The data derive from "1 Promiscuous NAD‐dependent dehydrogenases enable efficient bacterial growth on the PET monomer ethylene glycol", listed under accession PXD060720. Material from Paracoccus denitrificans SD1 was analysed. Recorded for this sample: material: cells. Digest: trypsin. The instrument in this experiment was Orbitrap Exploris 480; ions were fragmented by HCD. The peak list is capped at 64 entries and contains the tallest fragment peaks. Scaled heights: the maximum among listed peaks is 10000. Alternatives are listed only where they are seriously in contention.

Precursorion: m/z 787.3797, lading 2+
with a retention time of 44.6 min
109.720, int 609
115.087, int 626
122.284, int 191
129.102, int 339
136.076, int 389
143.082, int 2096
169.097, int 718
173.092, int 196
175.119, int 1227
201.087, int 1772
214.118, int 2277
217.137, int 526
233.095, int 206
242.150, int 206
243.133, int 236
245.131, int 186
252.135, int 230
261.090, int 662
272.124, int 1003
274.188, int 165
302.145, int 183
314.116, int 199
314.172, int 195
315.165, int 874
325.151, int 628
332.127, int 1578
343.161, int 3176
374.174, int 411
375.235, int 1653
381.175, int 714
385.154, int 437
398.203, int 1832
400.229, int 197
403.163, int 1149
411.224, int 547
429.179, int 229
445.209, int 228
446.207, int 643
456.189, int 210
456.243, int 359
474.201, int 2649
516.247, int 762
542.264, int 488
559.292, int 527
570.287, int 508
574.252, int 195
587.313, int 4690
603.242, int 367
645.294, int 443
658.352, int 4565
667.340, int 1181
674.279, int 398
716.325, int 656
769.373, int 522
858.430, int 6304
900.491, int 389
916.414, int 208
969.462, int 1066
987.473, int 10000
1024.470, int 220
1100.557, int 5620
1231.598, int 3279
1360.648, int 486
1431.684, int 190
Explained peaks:
175.119: y1
274.188: y2
375.235: y3
587.313: y5
658.352: y6
858.430: y8
987.473: y9
1100.557: y10
1231.598: y11
1360.648: y12
1431.684: y13
143.082: b2
214.118: b3
343.161: b4
474.201: b5
716.325: b7
916.414: b9
570.287: y5-NH3
969.462: y9-H2O
542.264: y10-NH3++
325.151: b4-H2O
456.189: b5-H2O
115.087: a2
315.165: a4
446.207: a5
169.097: int(AP)
173.092: int(AE-CO)
201.087: int(AE)
217.137: int(MI-CO)
233.095: int(EM-CO)
243.133: int(IE)
245.131: int(MI)
261.090: int(EM)
272.124: int(AAE)
314.116: int(AEM-H2O)
314.172: int(IEA)
332.127: int(AEM)
374.174: int(EMI)
403.163: int(AAEM)
445.209: int(AEMI)
Plausible peptides:
* AAAEMIEAEAPDTVR (99%)
Molecular formula: C65H108N18O25S
Calculated monoisotopic mass: 1572.7454 Da
Mass error: -0.3 ppm
Intensity explained: 85%
Backbone bonds with an ion: 11 of 14
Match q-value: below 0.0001
Protein match: Co-chaperone DjlA N-terminal domain-containing protein (Pden_3707, A1B8D0)
Order taken from the database: A8-E9, P11-D12